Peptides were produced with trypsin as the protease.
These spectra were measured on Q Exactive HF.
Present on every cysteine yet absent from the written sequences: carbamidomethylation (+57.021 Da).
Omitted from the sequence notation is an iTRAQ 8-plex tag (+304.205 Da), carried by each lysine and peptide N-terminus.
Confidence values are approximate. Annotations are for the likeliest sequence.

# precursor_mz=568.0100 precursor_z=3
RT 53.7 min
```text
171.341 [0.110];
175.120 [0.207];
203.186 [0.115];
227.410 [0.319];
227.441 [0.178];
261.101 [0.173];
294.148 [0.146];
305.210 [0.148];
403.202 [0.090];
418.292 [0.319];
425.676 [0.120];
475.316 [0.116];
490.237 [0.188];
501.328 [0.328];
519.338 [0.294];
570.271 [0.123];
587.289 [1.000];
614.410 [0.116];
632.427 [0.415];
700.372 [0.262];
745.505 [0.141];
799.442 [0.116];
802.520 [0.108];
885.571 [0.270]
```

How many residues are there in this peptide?
A total of 14 residues.

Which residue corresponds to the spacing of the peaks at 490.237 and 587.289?
The spacing of 97.052 matches proline (P), whose residue mass is 97.053.

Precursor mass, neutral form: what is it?
M = (m/z − 1.00728) × 3 = 1701.008 Da.

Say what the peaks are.
m/z 175.12: y1 +R
m/z 403.20: y4 +GGN
m/z 490.24: y5 +S
m/z 587.29: y6 +P
m/z 294.15: y6^2+
m/z 700.37: y7 +L
m/z 799.44: y8 +V
m/z 418.29: b1 +I
m/z 519.34: b2 +T
m/z 632.43: b3 +I
m/z 745.51: b4 +I
m/z 802.52: b5 +G
m/z 570.27: y6-17
m/z 501.33: b2-18
m/z 614.41: b3-18
m/z 885.57: b6-18
m/z 305.21: tag ion

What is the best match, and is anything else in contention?
ITIIGTVLPSGGNR
Match probability: 99%